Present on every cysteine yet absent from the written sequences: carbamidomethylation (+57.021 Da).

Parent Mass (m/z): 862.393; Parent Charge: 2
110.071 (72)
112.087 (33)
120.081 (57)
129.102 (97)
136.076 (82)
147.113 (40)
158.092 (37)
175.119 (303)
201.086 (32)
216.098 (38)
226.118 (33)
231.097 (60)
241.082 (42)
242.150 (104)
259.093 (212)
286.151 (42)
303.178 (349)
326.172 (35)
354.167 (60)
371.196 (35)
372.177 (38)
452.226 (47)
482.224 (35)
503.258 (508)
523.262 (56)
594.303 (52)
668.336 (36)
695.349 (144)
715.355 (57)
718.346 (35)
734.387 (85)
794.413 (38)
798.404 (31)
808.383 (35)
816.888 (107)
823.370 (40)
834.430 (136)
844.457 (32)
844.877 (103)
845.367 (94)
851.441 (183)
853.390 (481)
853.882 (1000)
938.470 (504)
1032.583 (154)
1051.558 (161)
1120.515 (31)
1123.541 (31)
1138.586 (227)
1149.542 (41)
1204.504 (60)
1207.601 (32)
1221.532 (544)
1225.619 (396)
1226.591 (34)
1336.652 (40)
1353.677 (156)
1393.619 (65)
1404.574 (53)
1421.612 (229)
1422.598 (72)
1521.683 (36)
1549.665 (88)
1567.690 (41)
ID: no reliable match

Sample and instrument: Organism(s): Homo sapiens. Recorded for this sample: material: integrin adhesion complexes from keratinocytes; time: 72 h culture; extract: DTBP-crosslinked integrin adhesion complex isolation, in-gel trypsin digestion. The peptides come from proteins digested with trypsin. The data come from Q Exactive HF.